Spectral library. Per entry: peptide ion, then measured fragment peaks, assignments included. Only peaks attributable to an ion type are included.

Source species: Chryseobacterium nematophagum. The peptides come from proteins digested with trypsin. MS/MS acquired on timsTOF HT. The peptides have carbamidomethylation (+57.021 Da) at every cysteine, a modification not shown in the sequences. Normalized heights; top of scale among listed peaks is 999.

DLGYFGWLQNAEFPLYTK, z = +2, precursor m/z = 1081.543
BEGIN PEAKS
    286.139 [35] b3
    411.224 [45] y3
    421.210 [114] a4
    449.199 [53] b4
    568.280 [91] a5
    596.276 [77] b5
    597.288 [24] y10-NH3^2
    621.363 [242] y5
    653.297 [70] b6
    768.424 [251] y6
    811.381 [71] a7
    821.372 [25] b7-H2O
    839.372 [227] b7
    857.430 [103] y14^2
    897.472 [110] y7
    952.457 [131] b8
    968.502 [92] y8
    1072.525 [91] p-H2O^2
    1210.609 [180] y10
    1265.594 [26] b11
    1323.698 [131] y11
    1541.702 [56] b13
    1566.789 [103] y13
    1713.876 [168] y14
    2162.066 [999] p
END PEAKS
Estimated probability: 99%

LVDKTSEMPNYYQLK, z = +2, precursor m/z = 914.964
BEGIN PEAKS
    260.193 [11] y2
    388.256 [14] y3
    456.281 [19] b4
    528.767 [11] y8^2
    551.320 [29] y4
    751.369 [14] y12^2
    773.401 [19] b7
    904.432 [27] b8
    925.477 [85] y7
    1056.511 [42] y8
    1272.596 [25] y10
    1373.636 [39] y11
    1616.767 [105] y13
    1828.920 [999] p
END PEAKS
Estimated probability: 99%

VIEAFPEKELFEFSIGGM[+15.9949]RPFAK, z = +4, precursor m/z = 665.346
BEGIN PEAKS
    355.201 [53] PEK internal
    540.293 [74] y10^2
    661.083 [62] p-NH3^4
    700.368 [95] y18^3
    751.881 [113] y13^2
    773.052 [71] y20^3
    815.453 [233] y8-CH4SO
    879.452 [294] y8
    881.445 [56] b15-H2O^2
    992.540 [103] y9
    1043.541 [63] b9
    1337.693 [75] y12-H2O
    1502.757 [175] y13
    2002.013 [63] y17
    2099.061 [999] y18
    2246.144 [408] y19
    2382.228 [95] y21-CH4SO
    2428.210 [97] y21-H2O
    2446.209 [559] y21
    2559.318 [67] y22
END PEAKS
Estimated probability: 99%